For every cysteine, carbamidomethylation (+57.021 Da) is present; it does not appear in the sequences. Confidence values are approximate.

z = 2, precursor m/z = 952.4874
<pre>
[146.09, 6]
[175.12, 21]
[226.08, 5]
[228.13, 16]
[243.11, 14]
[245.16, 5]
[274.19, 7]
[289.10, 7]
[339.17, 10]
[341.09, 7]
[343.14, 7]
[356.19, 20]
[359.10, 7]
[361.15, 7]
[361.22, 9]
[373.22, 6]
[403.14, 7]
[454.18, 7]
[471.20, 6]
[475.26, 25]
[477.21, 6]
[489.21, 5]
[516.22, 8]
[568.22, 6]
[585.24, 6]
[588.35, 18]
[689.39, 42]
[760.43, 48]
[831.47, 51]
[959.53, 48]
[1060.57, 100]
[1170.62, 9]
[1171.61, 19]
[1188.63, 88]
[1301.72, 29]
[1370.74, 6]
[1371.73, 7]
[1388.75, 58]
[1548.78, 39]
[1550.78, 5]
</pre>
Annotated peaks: y10 1060.57, y11 1188.63, y13 1388.75, y8 831.47, y9 959.53, y7 760.43, y6 689.39, y14 1548.78, y12 1301.72, y4 475.26, y1 175.12, b3 356.19, y11-17 1171.61, y5 588.35, b2 228.13, internal-NQ 243.11, b3-17 339.17, y3 361.22, y11-18 1170.62, b4 516.22, y13-17 1371.73, internal-NQC 403.14, internal-QC 289.10, internal-CSL-18 343.14, internal-CSL 361.15, y2 274.19, b5-18 585.24, y13-18 1370.74, internal-QCSL 489.21
Interpretation: LNQCSLQTQAATLNSVR [99%]
Modified residues: only the fixed ones | Elemental formula: C77H134N26O28S | Monoisotopic mass: 1902.9582 Da | Precursor error: +1.1 ppm | Intensity explained: 92% | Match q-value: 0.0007 | Protein: Tyrosine-protein phosphatase non-receptor type 21 (Ptpn21, Q62136) | Stretches of unproven order: L1-N2

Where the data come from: Species in the dataset: Homo sapiens and Mus musculus. The enzyme used for digestion was trypsin. Analysis was carried out on Q Exactive. Fragment peaks have been charge-reduced to 1+ wherever their charge could be determined.